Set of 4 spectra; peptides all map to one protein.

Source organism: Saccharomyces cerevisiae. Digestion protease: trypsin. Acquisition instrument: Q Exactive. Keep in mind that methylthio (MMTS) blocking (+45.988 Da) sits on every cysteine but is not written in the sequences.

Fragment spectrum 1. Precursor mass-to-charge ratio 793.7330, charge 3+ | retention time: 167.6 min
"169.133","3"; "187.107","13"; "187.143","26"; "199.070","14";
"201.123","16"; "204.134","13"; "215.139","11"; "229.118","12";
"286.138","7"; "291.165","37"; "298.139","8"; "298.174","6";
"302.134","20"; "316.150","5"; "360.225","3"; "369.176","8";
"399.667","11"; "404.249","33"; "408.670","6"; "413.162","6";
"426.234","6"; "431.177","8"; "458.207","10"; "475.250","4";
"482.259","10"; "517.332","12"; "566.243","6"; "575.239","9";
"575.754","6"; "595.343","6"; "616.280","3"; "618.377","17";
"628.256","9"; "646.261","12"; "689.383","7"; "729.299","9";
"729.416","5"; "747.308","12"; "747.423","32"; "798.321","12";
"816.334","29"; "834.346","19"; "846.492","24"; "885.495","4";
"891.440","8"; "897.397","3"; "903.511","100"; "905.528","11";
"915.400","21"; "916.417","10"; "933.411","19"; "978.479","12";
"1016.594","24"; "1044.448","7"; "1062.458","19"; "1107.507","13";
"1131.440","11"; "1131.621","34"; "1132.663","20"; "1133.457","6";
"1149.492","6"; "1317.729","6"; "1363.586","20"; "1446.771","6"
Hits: {"TPVGACATSVESVDIGVETILSGK": "98%"}
Explained peaks: y2-NH3 187.107, int(TI-CO) 187.143, int(LS) 201.123, y2 204.134, int(TI) 215.139, int(VE) 229.118, int(DIG) 286.138, y3 291.165, int(SVE-H2O) 298.139, b3 298.174, int(SVD) 302.134, int(SVE) 316.150, y4 404.249, b5 426.234, int(ESVD) 431.177, y5 517.332, b6 575.239, y6 618.377, b7-H2O 628.256, b7 646.261, b8-H2O 729.299, y7-H2O 729.416, b8 747.308, y7 747.423, b9-H2O 816.334, b9 834.346, y8 846.492, y9-H2O 885.495, y9 903.511, b10-H2O 915.400, b10 933.411, y10 1016.594, b11-H2O 1044.448, b11 1062.458, y11 1131.621, b12 1149.492, y13 1317.729, b14 1363.586, y14 1446.771

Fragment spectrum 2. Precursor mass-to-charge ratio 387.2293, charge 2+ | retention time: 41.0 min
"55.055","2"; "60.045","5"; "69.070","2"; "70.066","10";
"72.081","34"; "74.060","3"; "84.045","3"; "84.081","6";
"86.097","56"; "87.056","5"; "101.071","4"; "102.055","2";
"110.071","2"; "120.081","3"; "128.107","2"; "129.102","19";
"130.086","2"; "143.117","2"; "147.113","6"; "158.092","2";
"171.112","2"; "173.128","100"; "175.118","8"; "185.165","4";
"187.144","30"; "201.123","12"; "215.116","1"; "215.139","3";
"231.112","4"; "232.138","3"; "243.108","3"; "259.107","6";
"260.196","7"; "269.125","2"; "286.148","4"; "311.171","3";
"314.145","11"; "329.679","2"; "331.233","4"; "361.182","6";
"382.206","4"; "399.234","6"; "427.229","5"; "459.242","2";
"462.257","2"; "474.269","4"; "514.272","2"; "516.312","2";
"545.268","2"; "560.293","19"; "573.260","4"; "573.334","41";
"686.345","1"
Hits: {"SLGGGAALK": "99%"}
Explained peaks: a1 60.045, K-NH3 immonium 84.081, L/I immonium 86.097, y1-H2O 129.102, y1-NH3 130.086, int(LG-CO) 143.117, y1 147.113, int(LG) 171.112, a2 173.128, b2 201.123, int(GGGA) 243.108, y2 260.196, y3 331.233, y6 516.312, y7 573.334

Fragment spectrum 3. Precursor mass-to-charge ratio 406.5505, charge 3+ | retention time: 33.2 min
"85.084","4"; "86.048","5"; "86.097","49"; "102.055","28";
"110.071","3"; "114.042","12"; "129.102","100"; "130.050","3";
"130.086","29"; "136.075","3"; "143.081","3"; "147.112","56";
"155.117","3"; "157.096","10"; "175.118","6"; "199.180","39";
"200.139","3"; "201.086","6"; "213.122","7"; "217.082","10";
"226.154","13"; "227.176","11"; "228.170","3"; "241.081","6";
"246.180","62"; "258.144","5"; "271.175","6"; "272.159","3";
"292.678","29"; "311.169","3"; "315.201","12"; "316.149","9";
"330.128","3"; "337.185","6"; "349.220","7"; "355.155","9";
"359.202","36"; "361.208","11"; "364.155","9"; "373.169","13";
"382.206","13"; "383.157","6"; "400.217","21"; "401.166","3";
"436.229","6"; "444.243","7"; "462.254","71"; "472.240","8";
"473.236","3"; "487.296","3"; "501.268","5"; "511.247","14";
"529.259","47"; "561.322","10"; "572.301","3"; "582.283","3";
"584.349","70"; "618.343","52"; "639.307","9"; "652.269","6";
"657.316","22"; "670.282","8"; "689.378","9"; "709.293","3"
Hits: {"KAAEEAGVTDVK": "99%"}
Explained peaks: E immonium 102.055, y1-H2O 129.102, y1-NH3 130.086, int(AA) 143.081, y1 147.112, int(GV) 157.096, b2 200.139, int(AE) 201.086, int(TD) 217.082, y2-H2O 228.170, y2 246.180, int(GVT) 258.144, b3 271.175, y5-H2O++ 272.159, int(VTD) 316.149, int(AEE) 330.128, y3 361.208, int(GVTD) 373.169, b4-H2O 382.206, b4 400.217, int(AAEE) 401.166, y4-H2O 444.243, y4 462.254, a5 501.268, b5-H2O 511.247, b5 529.259, y5 561.322, b6-H2O 582.283, y6 618.343, b7-H2O 639.307, b7 657.316, y7 689.378

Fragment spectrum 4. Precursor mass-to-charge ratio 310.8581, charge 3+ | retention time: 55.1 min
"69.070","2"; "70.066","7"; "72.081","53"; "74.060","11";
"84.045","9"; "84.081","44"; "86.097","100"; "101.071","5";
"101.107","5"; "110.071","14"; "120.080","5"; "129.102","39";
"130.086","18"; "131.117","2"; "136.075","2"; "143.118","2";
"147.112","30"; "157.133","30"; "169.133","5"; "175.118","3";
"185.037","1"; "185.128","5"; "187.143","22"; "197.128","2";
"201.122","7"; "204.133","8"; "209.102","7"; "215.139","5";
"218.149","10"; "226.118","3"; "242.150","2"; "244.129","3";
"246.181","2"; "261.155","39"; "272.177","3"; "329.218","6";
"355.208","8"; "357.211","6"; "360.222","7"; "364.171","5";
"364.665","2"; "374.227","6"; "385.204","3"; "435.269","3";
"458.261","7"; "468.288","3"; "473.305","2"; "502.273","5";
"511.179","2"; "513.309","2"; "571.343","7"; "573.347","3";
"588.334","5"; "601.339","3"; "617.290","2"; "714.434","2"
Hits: {"TIKDLVGGK": "99%"}
Explained peaks: V immonium 72.081, y1++ 74.060, K-NH3 immonium 84.081, L/I immonium 86.097, K immonium 101.107, y1-H2O 129.102, y1-NH3 130.086, y1 147.112, a2 187.143, b2-H2O 197.128, y2 204.133, b2 215.139, y3-NH3 244.129, y3 261.155, int(IKD) 357.211, y4 360.222, int(DLVG) 385.204, b4 458.261, y5 473.305, b5 571.343, y6 588.334

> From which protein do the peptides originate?
Fatty acid synthase subunit alpha (FAS2, P19097).